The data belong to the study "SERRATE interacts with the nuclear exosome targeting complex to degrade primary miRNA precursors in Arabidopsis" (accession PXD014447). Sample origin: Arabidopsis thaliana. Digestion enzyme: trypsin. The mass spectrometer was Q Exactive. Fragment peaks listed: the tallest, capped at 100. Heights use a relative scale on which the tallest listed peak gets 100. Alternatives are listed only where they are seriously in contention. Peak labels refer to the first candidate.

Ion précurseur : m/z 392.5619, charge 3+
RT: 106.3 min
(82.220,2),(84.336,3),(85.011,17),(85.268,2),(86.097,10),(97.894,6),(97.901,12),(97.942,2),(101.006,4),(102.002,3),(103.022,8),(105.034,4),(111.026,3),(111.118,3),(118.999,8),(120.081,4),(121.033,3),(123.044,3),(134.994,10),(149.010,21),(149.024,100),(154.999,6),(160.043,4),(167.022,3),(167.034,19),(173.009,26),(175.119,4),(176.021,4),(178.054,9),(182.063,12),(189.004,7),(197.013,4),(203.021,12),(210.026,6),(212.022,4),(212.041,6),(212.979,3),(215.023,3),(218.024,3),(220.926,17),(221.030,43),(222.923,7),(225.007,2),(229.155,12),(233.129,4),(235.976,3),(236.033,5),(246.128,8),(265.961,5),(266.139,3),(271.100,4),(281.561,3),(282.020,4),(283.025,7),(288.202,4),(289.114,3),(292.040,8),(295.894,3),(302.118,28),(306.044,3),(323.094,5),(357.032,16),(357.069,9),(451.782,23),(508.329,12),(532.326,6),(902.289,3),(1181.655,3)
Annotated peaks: 175.12 (y1); 288.20 (y2); 532.33 (y4); 451.78 (y7(2+)); 508.33 (y8(2+)); 266.14 (b4(2+)); 246.13 (a2); 86.10 (immonium L/I); 120.08 (immonium F)
Assignment: C[+57.0215]ITRLPFLR (90%)
PTMs: carbamidomethylation on C1
Calculated mass: 1174.6645 Da
Error: -0.5 ppm
Intensity explained: 12%
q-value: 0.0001